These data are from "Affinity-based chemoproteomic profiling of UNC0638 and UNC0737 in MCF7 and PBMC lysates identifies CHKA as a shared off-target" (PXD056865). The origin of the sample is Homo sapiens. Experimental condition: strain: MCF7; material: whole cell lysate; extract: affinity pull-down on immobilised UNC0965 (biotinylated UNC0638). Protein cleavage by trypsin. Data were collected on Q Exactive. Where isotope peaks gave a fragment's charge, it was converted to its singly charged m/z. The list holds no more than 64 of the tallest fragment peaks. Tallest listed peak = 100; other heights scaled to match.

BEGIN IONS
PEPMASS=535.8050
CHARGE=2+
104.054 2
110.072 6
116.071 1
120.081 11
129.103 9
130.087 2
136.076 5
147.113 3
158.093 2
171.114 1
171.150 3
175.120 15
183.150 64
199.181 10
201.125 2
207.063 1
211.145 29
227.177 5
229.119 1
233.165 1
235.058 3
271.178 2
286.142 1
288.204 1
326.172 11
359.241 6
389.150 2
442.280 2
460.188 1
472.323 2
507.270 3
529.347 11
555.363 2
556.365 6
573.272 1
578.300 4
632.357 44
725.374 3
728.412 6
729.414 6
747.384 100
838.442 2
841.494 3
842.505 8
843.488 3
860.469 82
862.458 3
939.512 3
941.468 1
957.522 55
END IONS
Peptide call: LPLDCGLALR [high, 99%]
Modifications: none; Calculated monoisotopic mass: 1069.5954 Da; Matched intensity: 79%; Bond coverage: 9 of 9; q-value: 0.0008; Residues whose order the peaks leave open: none
Fragment ions: y7 (747.38), y8 (860.47), a2 (183.15), y9 (957.52), y6 (632.36), b2 (211.15), y1 (175.12), internal-PLD (326.17), y5 (529.35), y3 (359.24), y9-H2O (939.51), internal-LD-CO (201.13), internal-LDCG (389.15), y4 (472.32), y1-NH3 (158.09), y2-NH3 (271.18), internal-GL (171.11), internal-LD (229.12), y2 (288.20)